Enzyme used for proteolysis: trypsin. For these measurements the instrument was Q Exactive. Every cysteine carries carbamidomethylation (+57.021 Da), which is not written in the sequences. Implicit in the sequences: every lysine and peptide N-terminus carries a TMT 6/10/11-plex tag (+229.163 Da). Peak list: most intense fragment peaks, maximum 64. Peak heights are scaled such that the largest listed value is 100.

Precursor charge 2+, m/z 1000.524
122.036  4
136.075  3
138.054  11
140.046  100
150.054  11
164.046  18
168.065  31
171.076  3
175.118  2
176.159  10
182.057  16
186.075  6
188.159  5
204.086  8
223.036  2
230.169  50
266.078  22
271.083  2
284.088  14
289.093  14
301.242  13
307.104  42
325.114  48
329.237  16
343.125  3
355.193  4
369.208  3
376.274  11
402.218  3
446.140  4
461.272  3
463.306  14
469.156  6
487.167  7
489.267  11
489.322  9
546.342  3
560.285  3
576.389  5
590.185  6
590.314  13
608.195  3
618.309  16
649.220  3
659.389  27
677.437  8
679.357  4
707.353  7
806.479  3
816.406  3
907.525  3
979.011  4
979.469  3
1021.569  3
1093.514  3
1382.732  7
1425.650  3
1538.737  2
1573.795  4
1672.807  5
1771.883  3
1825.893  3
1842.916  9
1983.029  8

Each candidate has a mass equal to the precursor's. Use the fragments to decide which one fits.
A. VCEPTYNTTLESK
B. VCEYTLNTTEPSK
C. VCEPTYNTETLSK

Best fit: C
Ion matches (b and y): 12 for A, 6 for B and 14 for C.

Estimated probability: 0.99
Assignments:
| m/z | ion |
|---|---|
| 230.169 | cleaved tag |
| 329.237 | b1 |
| 618.309 | b3 |
| 463.306 | y2 |
| 590.314 | a3 |
| 301.242 | a1 |
| 489.267 | b2 |
| 376.274 | y1 |
| 677.437 | y4 |
| 1382.732 | y10 |
| 576.389 | y3 |
| 1021.569 | y7 |
| 816.406 | b5 |
| 136.075 | Y immonium |
| 806.479 | y5 |
| 907.525 | y6 |
| 979.469 | b6 |
| 461.272 | a2 |
| 1093.514 | b7 |